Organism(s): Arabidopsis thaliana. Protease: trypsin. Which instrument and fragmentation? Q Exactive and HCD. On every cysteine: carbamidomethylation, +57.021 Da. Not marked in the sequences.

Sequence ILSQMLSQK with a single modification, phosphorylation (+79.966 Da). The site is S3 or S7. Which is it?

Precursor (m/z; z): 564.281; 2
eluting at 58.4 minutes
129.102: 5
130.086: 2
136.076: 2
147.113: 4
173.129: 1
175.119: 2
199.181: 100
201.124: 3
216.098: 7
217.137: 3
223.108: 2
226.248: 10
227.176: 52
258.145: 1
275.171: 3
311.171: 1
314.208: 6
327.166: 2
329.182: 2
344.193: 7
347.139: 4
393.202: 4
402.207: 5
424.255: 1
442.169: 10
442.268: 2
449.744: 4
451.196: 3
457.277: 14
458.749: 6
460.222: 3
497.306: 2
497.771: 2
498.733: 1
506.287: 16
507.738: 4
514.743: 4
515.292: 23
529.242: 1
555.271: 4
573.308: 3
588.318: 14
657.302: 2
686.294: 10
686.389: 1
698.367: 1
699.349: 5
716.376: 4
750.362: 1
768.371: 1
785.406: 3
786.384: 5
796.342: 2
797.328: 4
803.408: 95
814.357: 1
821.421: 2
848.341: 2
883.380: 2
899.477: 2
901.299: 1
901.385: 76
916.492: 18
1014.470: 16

Modified at S7: ILSQMLS[Phospho]QK. For b(3) at 314.208, y(3) at 442.169 and y(5) at 686.294, S7 gives a match and placement on S3 gives none.

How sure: 0.99
Fragment assignments:
- 129.102: y(1)-H2O
- 130.086: y(1)-NH3
- 147.113: y(1)
- 173.129: int(LS-CO)
- 199.181: a(2)
- 201.124: int(LS)
- 216.098: int(SQ)
- 227.176: b(2)
- 258.145: y(2)-NH3
- 275.171: y(2)
- 311.171: int(LSQ-H2O)
- 314.208: b(3)
- 329.182: int(LSQ)
- 344.193: y(3)-H3PO4
- 347.139: int(SQM)
- 402.207: y(7)-H3PO4(2+)
- 424.255: b(4)-H2O
- 442.169: y(3)
- 442.268: b(4)
- 451.196: y(7)(2+)
- 457.277: y(4)-H3PO4
- 458.749: y(8)-H3PO4(2+)
- 460.222: int(LSQM)
- 498.733: y(8)-H2O(2+)
- 507.738: y(8)(2+)
- 515.292: p-H3PO4(2+)
- 555.271: p-H2O(2+)
- 573.308: b(5)
- 588.318: y(5)-H3PO4
- 686.294: y(5)
- 686.389: b(6)
- 716.376: y(6)-H3PO4
- 796.342: y(6)-H2O
- 797.328: y(6)-NH3
- 803.408: y(7)-H3PO4
- 814.357: y(6)
- 883.380: y(7)-H2O
- 901.385: y(7)
- 916.492: y(8)-H3PO4
- 1014.470: y(8)